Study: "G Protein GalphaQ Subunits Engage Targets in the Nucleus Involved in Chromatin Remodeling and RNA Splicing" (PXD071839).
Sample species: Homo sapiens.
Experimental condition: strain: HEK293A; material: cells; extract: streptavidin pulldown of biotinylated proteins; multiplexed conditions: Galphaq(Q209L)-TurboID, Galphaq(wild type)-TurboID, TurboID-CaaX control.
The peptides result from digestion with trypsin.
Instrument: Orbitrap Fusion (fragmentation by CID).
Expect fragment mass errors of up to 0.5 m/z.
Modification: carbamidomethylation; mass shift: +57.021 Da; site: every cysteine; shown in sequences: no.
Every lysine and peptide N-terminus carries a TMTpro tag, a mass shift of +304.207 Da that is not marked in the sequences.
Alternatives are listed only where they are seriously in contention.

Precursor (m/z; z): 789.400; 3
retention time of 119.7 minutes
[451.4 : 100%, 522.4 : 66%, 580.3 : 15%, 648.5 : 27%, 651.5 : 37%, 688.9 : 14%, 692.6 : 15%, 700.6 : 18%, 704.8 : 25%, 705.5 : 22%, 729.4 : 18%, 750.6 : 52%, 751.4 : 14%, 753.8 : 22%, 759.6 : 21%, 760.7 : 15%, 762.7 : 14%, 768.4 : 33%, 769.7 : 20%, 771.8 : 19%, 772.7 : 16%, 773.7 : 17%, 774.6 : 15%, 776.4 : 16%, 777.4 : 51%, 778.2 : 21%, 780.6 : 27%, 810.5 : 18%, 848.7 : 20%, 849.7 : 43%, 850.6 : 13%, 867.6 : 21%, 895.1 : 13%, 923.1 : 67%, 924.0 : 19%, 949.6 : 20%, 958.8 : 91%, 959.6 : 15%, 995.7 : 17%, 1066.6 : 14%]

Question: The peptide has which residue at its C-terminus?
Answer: Lysine (K)

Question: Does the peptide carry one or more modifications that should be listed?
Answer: Yes. Reportable: oxidation on M6.

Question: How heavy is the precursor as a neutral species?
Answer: A neutral mass of 2365.178 Da follows from (m/z − 1.00728) × 3.

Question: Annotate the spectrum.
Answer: 451.4 -> y1 +K; 522.4 -> y2 +A; 651.5 -> y3 +E; 780.6 -> y4 +E; 867.6 -> y5 +S; 648.5 -> b3 +TLE; 848.7 -> b5 +SI; 995.7 -> b6 +M[Oxidation]; 1066.6 -> b7 +A; 750.6 -> b10^2 +CCL; 923.1 -> b13^2 +SEE; 958.8 -> b14^2 +A; 849.7 -> b12-H2O^2; 949.6 -> b14-H2O^2

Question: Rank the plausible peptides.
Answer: TLESIM[Oxidation]ACCLSEEAK (confidence 0.99)

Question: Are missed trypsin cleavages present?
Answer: Zero missed sites.

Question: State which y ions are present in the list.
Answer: y1, y2, y3, y4 and y5.